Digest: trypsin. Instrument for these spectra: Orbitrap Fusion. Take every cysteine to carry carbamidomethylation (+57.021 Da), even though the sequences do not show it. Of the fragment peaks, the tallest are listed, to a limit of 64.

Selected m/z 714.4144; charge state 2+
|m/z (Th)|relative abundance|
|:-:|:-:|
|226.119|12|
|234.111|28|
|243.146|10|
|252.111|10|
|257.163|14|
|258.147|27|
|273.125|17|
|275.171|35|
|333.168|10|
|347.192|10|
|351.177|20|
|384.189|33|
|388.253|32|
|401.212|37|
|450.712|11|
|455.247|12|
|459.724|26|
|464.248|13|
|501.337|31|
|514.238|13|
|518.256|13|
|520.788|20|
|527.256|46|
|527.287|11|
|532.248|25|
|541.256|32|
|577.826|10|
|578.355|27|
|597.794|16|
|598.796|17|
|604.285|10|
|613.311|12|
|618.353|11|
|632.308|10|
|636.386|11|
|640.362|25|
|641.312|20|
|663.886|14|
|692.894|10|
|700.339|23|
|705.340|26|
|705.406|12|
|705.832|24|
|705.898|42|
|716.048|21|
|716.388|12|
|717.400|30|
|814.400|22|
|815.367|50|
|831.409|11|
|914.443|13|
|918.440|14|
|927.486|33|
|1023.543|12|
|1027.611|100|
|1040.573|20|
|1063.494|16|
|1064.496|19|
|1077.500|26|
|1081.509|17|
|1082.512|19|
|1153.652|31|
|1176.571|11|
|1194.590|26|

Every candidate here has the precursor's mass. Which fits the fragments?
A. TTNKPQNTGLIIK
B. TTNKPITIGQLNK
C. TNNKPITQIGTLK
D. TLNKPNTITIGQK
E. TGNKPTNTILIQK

Answer: E
For the b and y ions, the match counts are 1 for A, 1 for B, 1 for C, 3 for D and 13 for E.

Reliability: near certain, 99%
Fragment matches: 275.171 = y2, 388.253 = y3, 501.337 = y4, 1027.611 = y9, 578.355 = y10(2+), 663.886 = y12(2+), 401.212 = b4, 814.400 = b8, 927.486 = b9, 464.248 = b9(2+), 1040.573 = b10, 520.788 = b10(2+), 1153.652 = b11, 258.147 = y2-NH3, 384.189 = b4-NH3, 1023.543 = b10-NH3, 705.406 = parent-H2O(2+), 705.898 = parent-NH3(2+), 243.146 = internal-NK, 640.362 = internal-PTNTIL